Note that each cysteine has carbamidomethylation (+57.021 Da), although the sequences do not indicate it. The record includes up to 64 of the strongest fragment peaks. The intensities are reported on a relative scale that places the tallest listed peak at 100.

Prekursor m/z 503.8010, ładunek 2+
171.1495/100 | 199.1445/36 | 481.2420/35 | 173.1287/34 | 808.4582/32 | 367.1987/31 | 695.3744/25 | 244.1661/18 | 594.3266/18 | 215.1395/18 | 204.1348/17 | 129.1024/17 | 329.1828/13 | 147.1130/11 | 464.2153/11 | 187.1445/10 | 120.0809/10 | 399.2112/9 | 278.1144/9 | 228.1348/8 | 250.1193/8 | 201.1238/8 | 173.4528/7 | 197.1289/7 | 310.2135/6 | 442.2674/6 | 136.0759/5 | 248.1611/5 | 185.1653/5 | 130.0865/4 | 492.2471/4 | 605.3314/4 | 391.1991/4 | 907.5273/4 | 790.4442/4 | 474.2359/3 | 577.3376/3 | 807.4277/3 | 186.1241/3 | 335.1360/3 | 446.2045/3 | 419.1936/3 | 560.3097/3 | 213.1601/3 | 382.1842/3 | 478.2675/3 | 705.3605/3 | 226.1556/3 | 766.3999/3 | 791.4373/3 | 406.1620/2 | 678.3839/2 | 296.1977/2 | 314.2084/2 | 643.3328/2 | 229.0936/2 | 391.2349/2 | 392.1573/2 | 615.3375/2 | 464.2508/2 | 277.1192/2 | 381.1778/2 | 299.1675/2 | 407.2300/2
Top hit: VVLTINYGK - secure, 99%
Chemical formula: C47H79N11O13 | Monoisotopic mass: 1005.5859 Da | Error: +1.6 ppm | Matched intensity: 74% | Cleavages seen: 8 of 8 | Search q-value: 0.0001 | Protein: Putative cysteine--tRNA ligase (HMPREF0397_0698, D5RBW3) | Neutral mass: 1005.587 Da | Stretches of unproven order: none
Peak annotations: 171.1495 [a2]; 199.1445 [b2]; 481.2420 [y4]; 808.4582 [y7]; 367.1987 [y3]; 695.3744 [y6]; 594.3266 [y5]; 215.1395 [LT internal]; 204.1348 [y2]; 129.1024 [y1-H2O]; 329.1828 [TIN internal]; 147.1130 [y1]; 464.2153 [y4-NH3]; 187.1445 [LT-CO internal]; 278.1144 [NY internal]; 228.1348 [IN internal]; 250.1193 [NY-CO internal]; 197.1289 [LT-H2O internal]; 442.2674 [LTIN internal]; 136.0759 [immonium Y]; 185.1653 [VL-CO internal]; 130.0865 [y1-NH3]; 492.2471 [TINY internal]; 391.1991 [INY internal]; 907.5273 [y8]; 790.4442 [y7-H2O]; 186.1241 [y2-H2O]; 335.1360 [NYG internal]; 213.1601 [VL internal]; 791.4373 [y7-NH3]; 296.1977 [VLT-H2O internal]; 314.2084 [VLT internal]

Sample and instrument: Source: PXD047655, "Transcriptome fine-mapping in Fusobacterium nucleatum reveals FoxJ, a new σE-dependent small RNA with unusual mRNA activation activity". Source organism: Fusobacterium nucleatum subsp. nucleatum ATCC 23726. Conditions of this sample: strain: ATCC 23726; material: cells; genome: NZ_CP028109.1. enzyme=trypsin. Instrument and fragmentation method: Orbitrap Fusion, HCD.